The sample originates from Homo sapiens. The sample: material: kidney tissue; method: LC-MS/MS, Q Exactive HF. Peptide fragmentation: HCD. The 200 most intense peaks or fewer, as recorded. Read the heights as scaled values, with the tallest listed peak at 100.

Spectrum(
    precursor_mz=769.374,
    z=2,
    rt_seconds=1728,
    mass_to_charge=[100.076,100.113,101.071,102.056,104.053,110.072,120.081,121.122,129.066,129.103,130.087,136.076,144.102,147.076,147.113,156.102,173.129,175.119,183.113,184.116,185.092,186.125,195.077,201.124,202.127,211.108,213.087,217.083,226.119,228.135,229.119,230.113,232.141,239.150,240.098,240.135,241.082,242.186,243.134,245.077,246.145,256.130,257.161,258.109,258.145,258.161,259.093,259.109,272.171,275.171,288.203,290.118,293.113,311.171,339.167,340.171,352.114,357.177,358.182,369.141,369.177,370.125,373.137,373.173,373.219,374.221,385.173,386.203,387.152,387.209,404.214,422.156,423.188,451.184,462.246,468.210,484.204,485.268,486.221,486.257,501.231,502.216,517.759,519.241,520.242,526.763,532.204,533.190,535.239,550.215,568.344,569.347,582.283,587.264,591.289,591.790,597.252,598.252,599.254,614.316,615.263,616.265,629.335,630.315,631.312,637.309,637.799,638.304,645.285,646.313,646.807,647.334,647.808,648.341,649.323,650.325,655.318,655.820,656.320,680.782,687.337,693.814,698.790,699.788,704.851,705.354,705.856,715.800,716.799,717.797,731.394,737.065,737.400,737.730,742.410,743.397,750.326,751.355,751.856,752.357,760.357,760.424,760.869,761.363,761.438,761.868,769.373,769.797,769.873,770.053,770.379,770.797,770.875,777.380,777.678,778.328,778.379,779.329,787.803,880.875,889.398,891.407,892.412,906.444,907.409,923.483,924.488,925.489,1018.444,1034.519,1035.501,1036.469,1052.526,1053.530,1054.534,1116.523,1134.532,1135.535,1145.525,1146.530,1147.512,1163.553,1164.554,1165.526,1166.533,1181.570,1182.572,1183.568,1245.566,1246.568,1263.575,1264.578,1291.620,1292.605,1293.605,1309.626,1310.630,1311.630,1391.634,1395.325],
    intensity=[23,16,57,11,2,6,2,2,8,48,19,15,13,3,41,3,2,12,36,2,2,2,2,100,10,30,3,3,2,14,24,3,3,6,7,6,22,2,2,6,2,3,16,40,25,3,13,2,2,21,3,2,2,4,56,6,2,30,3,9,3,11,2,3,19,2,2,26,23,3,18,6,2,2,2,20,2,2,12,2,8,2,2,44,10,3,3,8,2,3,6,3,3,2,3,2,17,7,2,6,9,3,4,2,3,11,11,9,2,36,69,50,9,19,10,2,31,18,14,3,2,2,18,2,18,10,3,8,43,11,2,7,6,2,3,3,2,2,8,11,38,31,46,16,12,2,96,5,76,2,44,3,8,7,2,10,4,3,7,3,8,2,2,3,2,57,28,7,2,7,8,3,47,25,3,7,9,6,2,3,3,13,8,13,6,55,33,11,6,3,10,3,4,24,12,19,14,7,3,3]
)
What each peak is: 147.113 = y1 +K; 275.171 = y2 +Q; 404.214 = y3 +E; 519.241 = y4 +D; 647.334 = y5 +K; 760.424 = y6 +I; 923.483 = y7 +Y; 462.246 = y7^2; 1052.526 = y8 +E; 526.763 = y8^2; 1181.570 = y9 +E; 591.289 = y9^2; 1309.626 = y10 +Q; 655.318 = y10^2; 704.851 = y11^2 +V; 229.119 = b2 +EV; 357.177 = b3 +Q; 486.221 = b4 +E; 615.263 = b5 +E; 778.328 = b6 +Y; 891.407 = b7 +I; 1134.532 = b9 +KD; 1263.575 = b10 +E; 1391.634 = b11 +Q; 129.103 = y1-18; 130.087 = y1-17; 257.161 = y2-18; 258.145 = y2-17; 386.203 = y3-18; 501.231 = y4-18; 502.216 = y4-17; 630.315 = y5-17; 742.410 = y6-18; 743.397 = y6-17; 1034.519 = y8-18; 1035.501 = y8-17; 517.759 = y8-18^2; 1163.553 = y9-18; 582.283 = y9-18^2; 1291.620 = y10-18; 1292.605 = y10-17; 646.313 = y10-18^2; 646.807 = y10-17^2; 211.108 = b2-18; 339.167 = b3-18; 468.210 = b4-18; 597.252 = b5-18; 1116.523 = b9-18; 1245.566 = b10-18; 102.056 = a1; 201.124 = a2; 587.264 = a5; 750.326 = a6; 769.373 = prec^2; 217.083 = internal DE-28; 228.135 = internal VQ; 230.113 = internal QE-28; 240.098 = internal QE-18; 241.082 = internal EE-18; 242.186 = internal IK; 245.077 = internal DE; 258.109 = internal QE; 259.093 = internal EE; 293.113 = internal EY; 369.141 = internal QEE-18; 373.137 = internal DEQ; 373.173 = internal KDE; 387.152 = internal QEE; 422.156 = internal EEY; 486.257 = internal IKDE; 535.239 = internal EEYI; 550.215 = internal QEEY; 101.071 = immonium Q; 136.076 = immonium Y; 202.127 = a2+i; 340.171 = b3-18+i; 358.182 = b3+i; 387.209 = y3-18+i; 520.242 = y4+i; 591.790 = y9^2+i; 598.252 = b5-18+i; 599.254 = b5-18+2i; 616.265 = b5+i; 648.341 = y5+i; 655.820 = y10^2+i; 656.320 = y10^2+2i; 705.354 = y11^2+i; 705.856 = y11^2+2i; 769.873 = prec^2+i; 770.379 = prec^2+2i; 770.875 = prec^2+3i; 779.329 = b6+i; 892.412 = b7+i; 924.488 = y7+i; 925.489 = y7+2i; 1053.530 = y8+i; 1054.534 = y8+2i; 1135.535 = b9+i; 1164.554 = y9-18+i; 1182.572 = y9+i; 1183.568 = y9+2i; 1246.568 = b10-18+i; 1264.578 = b10+i; 1293.605 = y10-17+i; 1310.630 = y10+i; 1311.630 = y10+2i
First choice: EVQEEYIKDEQK
Confidence: 99%
Other candidates: nothing close
PTMs: none; Observed mass: 1536.733 Da; Stretches of unproven order: none